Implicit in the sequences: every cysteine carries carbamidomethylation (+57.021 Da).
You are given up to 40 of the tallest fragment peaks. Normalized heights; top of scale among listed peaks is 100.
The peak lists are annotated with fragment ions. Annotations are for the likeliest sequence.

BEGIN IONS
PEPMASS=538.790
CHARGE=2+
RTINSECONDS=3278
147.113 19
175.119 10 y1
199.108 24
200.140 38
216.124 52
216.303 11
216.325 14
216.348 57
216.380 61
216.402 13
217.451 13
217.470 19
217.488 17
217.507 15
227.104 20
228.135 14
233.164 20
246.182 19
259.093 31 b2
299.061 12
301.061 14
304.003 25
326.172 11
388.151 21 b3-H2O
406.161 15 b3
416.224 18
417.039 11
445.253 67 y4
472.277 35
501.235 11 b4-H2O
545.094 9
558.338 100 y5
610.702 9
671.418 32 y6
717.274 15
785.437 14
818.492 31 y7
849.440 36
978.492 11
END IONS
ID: EEFIIAAQR
How sure: 99%
Next best: none
Mods: none
Elemental formula: C48H77N13O15
Matched intensity: 33%
Bond coverage: 5 of 8
Species: Danio rerio
Observed mass: 1075.565 Da

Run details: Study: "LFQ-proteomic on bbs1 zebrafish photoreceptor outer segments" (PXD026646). Sample source (organism): Danio rerio. Recorded for this sample: material: photoreceptor outer segments (retina); genotype: wild type sibling; time: adult, 5 months; extract: sucrose gradient enriched outer segments. Cleaved with trypsin. Which instrument and fragmentation? Q Exactive HF and HCD.